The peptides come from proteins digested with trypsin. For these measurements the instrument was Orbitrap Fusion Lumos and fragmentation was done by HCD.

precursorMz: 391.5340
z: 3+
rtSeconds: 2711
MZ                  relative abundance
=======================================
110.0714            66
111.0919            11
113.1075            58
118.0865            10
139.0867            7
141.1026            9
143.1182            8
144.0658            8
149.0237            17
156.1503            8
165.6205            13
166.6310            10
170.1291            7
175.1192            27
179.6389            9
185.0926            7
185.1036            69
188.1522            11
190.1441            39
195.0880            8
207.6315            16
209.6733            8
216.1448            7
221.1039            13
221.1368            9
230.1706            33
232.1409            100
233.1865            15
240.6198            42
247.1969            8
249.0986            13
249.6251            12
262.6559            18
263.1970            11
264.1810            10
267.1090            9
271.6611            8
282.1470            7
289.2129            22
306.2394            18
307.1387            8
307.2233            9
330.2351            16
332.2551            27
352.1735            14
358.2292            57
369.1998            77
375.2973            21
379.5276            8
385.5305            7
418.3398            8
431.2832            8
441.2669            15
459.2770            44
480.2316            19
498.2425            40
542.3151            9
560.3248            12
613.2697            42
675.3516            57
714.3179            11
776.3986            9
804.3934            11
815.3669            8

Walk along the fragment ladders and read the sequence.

The precursor m/z of 391.5340 at charge 3+ translates to a neutral mass of 1171.580 Da.

The y series is read from the C-terminus and starts from water plus a proton (19.018):
y1 175.1192: +156.1014 = R
y2 232.1409: +57.0217 = G
y3 369.1998: +137.0589 = H
y4 498.2425: +129.0427 = E
y5 613.2697: +115.0272 = D
y6 714.3179: +101.0482 = T
y7 815.3669: +101.0490 = T
Whole peptide (MH+) minus the last y ion: 357.22 = Q with the terminal +229.16

b ladder as read from the N-terminus, with a proton (1.007) as the base:
b1 358.2292: +357.2219 = Q with the terminal +229.16
b2 459.2770: +101.0478 = T
b3 560.3248: +101.0478 = T
b4 675.3516: +115.0268 = D
b5 804.3934: +129.0418 = E
From the final b ion to the whole peptide (MH+ minus water): 350.18 = a gap, left open

The peptide that matches is [+229.1629]-QTTDEHGR, with a calculated mass of 1171.578 Da.

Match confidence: very high, 99%
Annotation: 175.1192 -> y1, 232.1409 -> y2, 369.1998 -> y3, 185.1036 -> y3++, 498.2425 -> y4, 249.6251 -> y4++, 613.2697 -> y5, 307.1387 -> y5++, 714.3179 -> y6, 815.3669 -> y7, 358.2292 -> b1, 459.2770 -> b2, 560.3248 -> b3, 675.3516 -> b4, 804.3934 -> b5, 352.1735 -> y3-NH3, 480.2316 -> y4-H2O, 240.6198 -> y4-H2O++, 441.2669 -> b2-H2O, 542.3151 -> b3-H2O, 330.2351 -> a1, 431.2832 -> a2, 776.3986 -> a5, 385.5305 -> precursor-H2O+++, 195.0880 -> internal-HG, 249.0986 -> internal-EH-H2O, 267.1090 -> internal-EH, 110.0714 -> imm H, 230.1706 -> tag ion